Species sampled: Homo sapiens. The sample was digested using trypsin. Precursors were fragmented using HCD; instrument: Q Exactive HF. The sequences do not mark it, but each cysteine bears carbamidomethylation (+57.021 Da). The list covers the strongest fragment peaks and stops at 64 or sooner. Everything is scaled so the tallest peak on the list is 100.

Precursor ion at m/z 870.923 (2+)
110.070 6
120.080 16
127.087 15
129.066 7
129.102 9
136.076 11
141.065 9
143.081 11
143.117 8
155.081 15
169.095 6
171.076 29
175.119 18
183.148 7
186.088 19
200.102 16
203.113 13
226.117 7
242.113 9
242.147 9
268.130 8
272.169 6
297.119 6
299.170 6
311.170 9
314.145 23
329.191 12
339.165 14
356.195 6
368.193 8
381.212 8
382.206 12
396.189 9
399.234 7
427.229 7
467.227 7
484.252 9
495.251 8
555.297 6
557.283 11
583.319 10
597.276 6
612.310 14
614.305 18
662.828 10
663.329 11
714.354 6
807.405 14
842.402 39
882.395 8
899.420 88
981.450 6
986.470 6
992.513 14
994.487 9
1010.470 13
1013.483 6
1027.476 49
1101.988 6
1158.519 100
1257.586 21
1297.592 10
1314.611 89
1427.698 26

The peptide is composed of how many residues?
The peptide is 18 residues long.

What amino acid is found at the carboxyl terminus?
R (arginine).

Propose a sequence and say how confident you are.
GGAQLGVMQGPMGPMGPR [secure]

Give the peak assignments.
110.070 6 unknown
120.080 16 unknown
127.087 15 int GP-CO
129.066 7 int GA
129.102 9 unknown
136.076 11 unknown
141.065 9 unknown
143.081 11 unknown
143.117 8 unknown
155.081 15 int GP
169.095 6 unknown
171.076 29 unknown
175.119 18 y1
183.148 7 unknown
186.088 19 b3
200.102 16 int AQ
203.113 13 unknown
226.117 7 unknown
242.113 9 unknown
242.147 9 int QL
268.130 8 unknown
272.169 6 y2
297.119 6 b4-NH3
299.170 6 int QLG
311.170 9 unknown
314.145 23 b4
329.191 12 y3
339.165 14 unknown
356.195 6 unknown
368.193 8 unknown
381.212 8 unknown
382.206 12 unknown
396.189 9 unknown
399.234 7 a5
427.229 7 b5
467.227 7 b6-NH3
484.252 9 b6
495.251 8 unknown
555.297 6 unknown
557.283 11 y5
583.319 10 b7
597.276 6 y6-NH3
612.310 14 unknown
614.305 18 y6
662.828 10 unknown
663.329 11 unknown
714.354 6 b8
807.405 14 unknown
842.402 39 b9
882.395 8 y9-NH3
899.420 88 y9
981.450 6 unknown
986.470 6 unknown
992.513 14 unknown
994.487 9 unknown
1010.470 13 unknown
1013.483 6 unknown
1027.476 49 y10
1101.988 6 unknown
1158.519 100 y11
1257.586 21 y12
1297.592 10 y13-NH3
1314.611 89 y13
1427.698 26 y14